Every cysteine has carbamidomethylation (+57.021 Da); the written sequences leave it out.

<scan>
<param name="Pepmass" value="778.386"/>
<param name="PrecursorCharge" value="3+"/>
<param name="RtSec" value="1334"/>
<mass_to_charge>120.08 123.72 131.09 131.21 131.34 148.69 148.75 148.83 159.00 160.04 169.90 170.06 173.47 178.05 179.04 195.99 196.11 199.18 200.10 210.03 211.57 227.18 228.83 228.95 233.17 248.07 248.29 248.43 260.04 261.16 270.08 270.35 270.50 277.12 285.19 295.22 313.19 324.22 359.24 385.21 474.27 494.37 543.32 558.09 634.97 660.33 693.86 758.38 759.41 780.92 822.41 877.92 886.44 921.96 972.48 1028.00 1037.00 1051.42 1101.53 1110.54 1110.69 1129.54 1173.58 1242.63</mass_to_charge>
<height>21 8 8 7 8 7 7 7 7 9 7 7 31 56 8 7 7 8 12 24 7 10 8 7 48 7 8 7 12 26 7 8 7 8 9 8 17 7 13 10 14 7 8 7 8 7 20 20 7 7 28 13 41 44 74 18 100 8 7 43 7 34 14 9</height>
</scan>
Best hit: IFETAQQEGRPTSEVADDLAR
Chance of being right: 99%
Modified residues: none
Molecular formula: C98H157N29O37
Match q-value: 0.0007
From protein: Leucine dehydrogenase (leuDH, Q1PXL6)
Residues: 317-337
Measured neutral mass: 2332.136 Da
Order not shown by the fragments: G9-R10, P11-E14, A16-D17, L19-R21
Peak labels: 1037.00 y19++ | 972.48 y18++ | 233.17 a2+ | 921.96 y17++ | 1110.54 y20++ | 886.44 y16++ | 822.41 y15++ | 261.16 b2+ | 120.08 immonium F | 758.38 y14++ | 693.86 y13++ | 1028.00 y19-H2O++ | 474.27 y4+ | 1173.58 y11+ | 877.92 y16-NH3++ | 359.24 y3+ | 200.10 int. AQ | 277.12 int. FE | 660.33 y6+ | 759.41 y7+ | 1101.53 y20-H2O++

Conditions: The sample material stems from Candidatus Kuenenia stuttgartensis. The sample: run type: fraction series; strain: CSTR1; material: cell extract; extract: size exclusion fraction F18 (0.5 mL); fraction: F18. Digestion enzyme: trypsin. Note that the data were acquired on Orbitrap Fusion with HCD fragmentation.